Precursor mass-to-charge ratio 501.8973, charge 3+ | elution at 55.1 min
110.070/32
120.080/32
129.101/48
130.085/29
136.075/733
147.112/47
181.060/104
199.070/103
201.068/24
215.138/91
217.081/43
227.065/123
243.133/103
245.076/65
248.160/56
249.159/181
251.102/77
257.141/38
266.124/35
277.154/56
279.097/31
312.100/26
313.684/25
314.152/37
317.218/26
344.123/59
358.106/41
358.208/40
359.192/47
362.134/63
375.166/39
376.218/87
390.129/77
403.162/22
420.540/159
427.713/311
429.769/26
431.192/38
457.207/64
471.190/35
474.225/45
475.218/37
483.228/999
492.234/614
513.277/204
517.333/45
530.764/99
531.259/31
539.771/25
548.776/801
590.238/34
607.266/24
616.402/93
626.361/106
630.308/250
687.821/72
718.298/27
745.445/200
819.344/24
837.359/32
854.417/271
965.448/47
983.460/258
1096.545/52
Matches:
#1 EDYLEC[Nethylmaleimide]LHQTK	very high, 99%
Mods: N-ethylmaleimide on C6
Molecular formula: C65H98N16O23S
Error: -0.7 ppm
Share of listed intensity explained: 83%
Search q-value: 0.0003
Neutral mass: 1502.670 Da
Fragment matches:
110.070/32 imm H
120.080/32 none
129.101/48 y1-H2O
130.085/29 y1-NH3
136.075/733 imm Y
147.112/47 y1
181.060/104 none
199.070/103 none
201.068/24 none
215.138/91 int LE-CO
217.081/43 a2
227.065/123 b2-H2O
243.133/103 int LE
245.076/65 b2
248.160/56 y2
249.159/181 int YL-CO
251.102/77 int DY-CO
257.141/38 y4²⁺
266.124/35 int HQ
277.154/56 int YL
279.097/31 int DY
312.100/26 none
313.684/25 y5²⁺
314.152/37 none
317.218/26 none
344.123/59 none
358.106/41 int EC[Nethylmaleimide]
358.208/40 y3-H2O
359.192/47 y3-NH3
362.134/63 none
375.166/39 none
376.218/87 y3
390.129/77 b3-H2O
403.162/22 none
420.540/159 y9³⁺
427.713/311 y6²⁺
429.769/26 none
431.192/38 none
457.207/64 none
471.190/35 int LEC[Nethylmaleimide]
474.225/45 none
475.218/37 none
483.228/999 y7-H2O²⁺
492.234/614 y7²⁺
513.277/204 y4
517.333/45 none
530.764/99 none
531.259/31 none
539.771/25 y8-H2O²⁺
548.776/801 y8²⁺
590.238/34 none
607.266/24 int C[Nethylmaleimide]LHQ
616.402/93 none
626.361/106 y5
630.308/250 y9²⁺
687.821/72 y10²⁺
718.298/27 none
745.445/200 none
819.344/24 none
837.359/32 none
854.417/271 y6
965.448/47 y7-H2O
983.460/258 y7
1096.545/52 y8
Likely also present: SGIEVTVLGK, charge 2, m/z 501.79; its peaks: y3 317.218, y5 517.333, y6 616.402, y7 745.445

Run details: The study covers Yarrowia lipolytica and Rhodotorula toruloides. Experimental condition: strain: IFO0880; material: cells; method: label-free data-dependent acquisition, Orbitrap Fusion Lumos. For digestion, trypsin was used. Precursor fragmentation: HCD.